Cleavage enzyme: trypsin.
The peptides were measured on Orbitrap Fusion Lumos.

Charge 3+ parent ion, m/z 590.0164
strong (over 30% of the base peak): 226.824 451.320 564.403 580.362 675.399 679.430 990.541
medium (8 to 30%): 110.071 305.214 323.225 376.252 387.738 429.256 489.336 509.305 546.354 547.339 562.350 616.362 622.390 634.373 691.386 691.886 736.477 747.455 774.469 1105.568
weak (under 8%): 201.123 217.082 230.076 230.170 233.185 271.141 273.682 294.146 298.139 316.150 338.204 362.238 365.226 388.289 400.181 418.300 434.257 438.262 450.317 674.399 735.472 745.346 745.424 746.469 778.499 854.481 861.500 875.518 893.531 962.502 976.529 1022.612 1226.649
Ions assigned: 201.123 is int VT, 217.082 is int TD, 298.139 is int VTD-H2O, 305.214 is cleaved tag, 316.150 is int VTD, 376.252 is b1, 438.262 is y5-H2O 2+, 451.320 is y1, 489.336 is b2, 546.354 is b3, 562.350 is y2-H2O, 580.362 is y2, 675.399 is b4, 679.430 is y3, 746.469 is a5, 774.469 is b5, 778.499 is y4, 875.518 is b6, 893.531 is y5, 990.541 is b7
Peptide: (+304.21)-AIGEVTDVVEK(+304.21), probability 99%
Modified residues: a TMTpro tag on the N-terminus and a TMTpro tag on K11
Molecular formula: C66[13C]14H136N14[15N]4O25
Monoisotopic mass: 1767.0275 Da
Error: -0.1 ppm
Share of listed intensity explained: 54%
Order not shown by the fragments: none